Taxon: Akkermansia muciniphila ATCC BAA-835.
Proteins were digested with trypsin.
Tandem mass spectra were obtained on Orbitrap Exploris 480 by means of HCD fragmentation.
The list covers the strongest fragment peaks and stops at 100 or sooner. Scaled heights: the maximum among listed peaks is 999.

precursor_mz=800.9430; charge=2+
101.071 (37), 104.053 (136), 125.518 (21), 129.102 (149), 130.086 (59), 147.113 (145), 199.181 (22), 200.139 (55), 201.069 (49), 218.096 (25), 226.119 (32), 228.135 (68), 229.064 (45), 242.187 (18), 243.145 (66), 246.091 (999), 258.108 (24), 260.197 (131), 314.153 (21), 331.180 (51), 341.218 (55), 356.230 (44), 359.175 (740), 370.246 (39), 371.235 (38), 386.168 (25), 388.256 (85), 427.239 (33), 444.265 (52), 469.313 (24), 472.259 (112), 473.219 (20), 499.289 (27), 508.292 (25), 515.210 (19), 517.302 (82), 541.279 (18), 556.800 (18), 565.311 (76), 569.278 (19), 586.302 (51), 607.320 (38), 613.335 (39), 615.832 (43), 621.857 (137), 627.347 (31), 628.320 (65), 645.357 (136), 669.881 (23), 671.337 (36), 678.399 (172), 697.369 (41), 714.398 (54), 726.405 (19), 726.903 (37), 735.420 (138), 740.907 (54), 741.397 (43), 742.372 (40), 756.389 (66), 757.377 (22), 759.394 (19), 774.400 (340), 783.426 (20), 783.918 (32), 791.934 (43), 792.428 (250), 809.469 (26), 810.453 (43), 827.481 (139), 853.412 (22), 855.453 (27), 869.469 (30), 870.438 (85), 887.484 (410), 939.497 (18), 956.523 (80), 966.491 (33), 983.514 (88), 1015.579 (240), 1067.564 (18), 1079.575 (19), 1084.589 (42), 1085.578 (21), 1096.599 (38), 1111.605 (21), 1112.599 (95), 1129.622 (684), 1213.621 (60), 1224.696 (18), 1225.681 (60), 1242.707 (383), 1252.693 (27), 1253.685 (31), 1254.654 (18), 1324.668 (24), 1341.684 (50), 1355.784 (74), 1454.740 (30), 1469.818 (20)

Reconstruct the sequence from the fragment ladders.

Precursor m/z 800.9430, charge 2+, neutral mass 1599.871 Da.

Stepping through the y ions from the C-terminus, beginning from water plus a proton (19.018):
y1 147.113: +128.095 = K
y2 260.197: +113.084 = L/I
y3 388.256: +128.059 = Q
y4 517.302: +129.046 = E
y5 645.357: +128.055 = Q
y6 774.400: +129.043 = E
y7 887.484: +113.084 = L/I
y8 1015.579: +128.095 = K
y9 1129.622: +114.043 = N
y10 1242.707: +113.085 = L/I
y11 1355.784: +113.077 = L/I
Remainder from the last y ion to MH+: 245.09 = a gap that may be M + N (this step gives no order)

b series, reading in from the N-terminus, initial value a proton (1.007):
b2 246.091: +245.084 = a gap that may be M + N (this step gives no order)
b3 359.175: +113.084 = L/I
b4 472.259: +113.084 = L/I
b5 586.302: +114.043 = N
b6 714.398: +128.096 = K
b7 827.481: +113.083 = L/I
b8 956.523: +129.042 = E
b9 1084.589: +128.066 = Q
b10 1213.621: +129.032 = E
b11 1341.684: +128.063 = Q
From the last b ion up to MH+ less water: 241.18 = a gap that may be K + L/I (this step gives no order)

What the steps support is <245.084>LLNKLEQEQLK; they leave the rest open. Read L as L or I.

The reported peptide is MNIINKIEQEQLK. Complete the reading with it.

- MN: calculated 245.083, observed 245.084
Its calculated mass is 1599.865 Da, and the precursor gives 1599.871.

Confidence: confident
Peak assignments: 147.113 = y1; 260.197 = y2; 388.256 = y3; 517.302 = y4; 645.357 = y5; 774.400 = y6; 887.484 = y7; 1015.579 = y8; 508.292 = y8++; 1129.622 = y9; 565.311 = y9++; 1242.707 = y10; 621.857 = y10++; 1355.784 = y11; 678.399 = y11++; 735.420 = y12++; 246.091 = b2; 359.175 = b3; 472.259 = b4; 586.302 = b5; 714.398 = b6; 827.481 = b7; 956.523 = b8; 1084.589 = b9; 1213.621 = b10; 607.320 = b10++; 1341.684 = b11; 129.102 = y1-H2O; 130.086 = y1-NH3; 242.187 = y2-H2O; 370.246 = y3-H2O; 499.289 = y4-H2O; 627.347 = y5-H2O; 756.389 = y6-H2O; 757.377 = y6-NH3; 869.469 = y7-H2O; 1111.605 = y9-H2O; 1112.599 = y9-NH3; 556.800 = y9-NH3++; 1224.696 = y10-H2O; 1225.681 = y10-NH3; 669.881 = y11-NH3++; 726.903 = y12-NH3++; 229.064 = b2-NH3; 569.278 = b5-NH3; 697.369 = b6-NH3; 809.469 = b7-H2O; 810.453 = b7-NH3; 939.497 = b8-NH3; 1067.564 = b9-NH3; 1324.668 = b11-NH3; 218.096 = a2; 331.180 = a3; 444.265 = a4; 791.934 = parent-H2O++; 792.428 = parent-NH3++; 200.139 = int(NI-CO); 228.135 = int(NI); 243.145 = int(NK); 258.108 = int(EQ); 341.218 = int(NII); 356.230 = int(INK); 386.168 = int(QEQ); 469.313 = int(IINK); 515.210 = int(EQEQ); 101.071 = immonium Q; 104.053 = immonium M